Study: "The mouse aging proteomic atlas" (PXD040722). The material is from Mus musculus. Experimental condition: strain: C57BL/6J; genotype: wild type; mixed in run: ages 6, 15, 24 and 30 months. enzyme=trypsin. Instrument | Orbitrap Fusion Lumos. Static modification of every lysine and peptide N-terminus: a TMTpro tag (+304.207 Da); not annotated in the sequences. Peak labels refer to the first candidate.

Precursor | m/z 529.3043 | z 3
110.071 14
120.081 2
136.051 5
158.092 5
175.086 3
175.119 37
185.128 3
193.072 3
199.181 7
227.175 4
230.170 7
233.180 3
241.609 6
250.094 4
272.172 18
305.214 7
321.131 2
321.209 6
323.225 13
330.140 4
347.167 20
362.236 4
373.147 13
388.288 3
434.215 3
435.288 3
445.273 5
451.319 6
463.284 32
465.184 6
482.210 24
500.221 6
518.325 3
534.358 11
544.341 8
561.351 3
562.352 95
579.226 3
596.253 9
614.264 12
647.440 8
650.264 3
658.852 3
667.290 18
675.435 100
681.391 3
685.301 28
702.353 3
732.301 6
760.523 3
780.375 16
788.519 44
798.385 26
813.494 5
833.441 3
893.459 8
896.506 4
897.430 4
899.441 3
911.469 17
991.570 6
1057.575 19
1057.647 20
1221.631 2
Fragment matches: [(175.119, "y1+"), (347.167, "y3+"), (500.221, "y4+"), (614.264, "y5+"), (685.301, "y6+"), (798.385, "y7+"), (911.469, "y8+"), (362.236, "b1+"), (463.284, "b2+"), (562.352, "b3+"), (675.435, "b4+"), (788.519, "b5+"), (158.092, "y1-NH3+"), (330.140, "y3-NH3+"), (482.210, "y4-H2O+"), (241.609, "y4-H2O++"), (596.253, "y5-H2O+"), (667.290, "y6-H2O+"), (780.375, "y7-H2O+"), (893.459, "y8-H2O+"), (445.273, "b2-H2O+"), (544.341, "b3-H2O+"), (435.288, "a2+"), (534.358, "a3+"), (647.440, "a4+"), (760.523, "a5+"), (185.128, "internal-IA"), (199.181, "internal-II-CO"), (227.175, "internal-II"), (110.071, "imm(H)"), (305.214, "cleaved tag")]
Best hit: GTVIIIANH(ox)GDR, probability 90%
Formula: C62[13C]7H117N19[15N]2O21 | Calculated monoisotopic mass: 1584.8908 Da | Matched intensity: 75% | Cleavages seen: 10 of 11 | Protein: UTP--glucose-1-phosphate uridylyltransferase (Ugp2, Q91ZJ5) | Protein positions: 474-485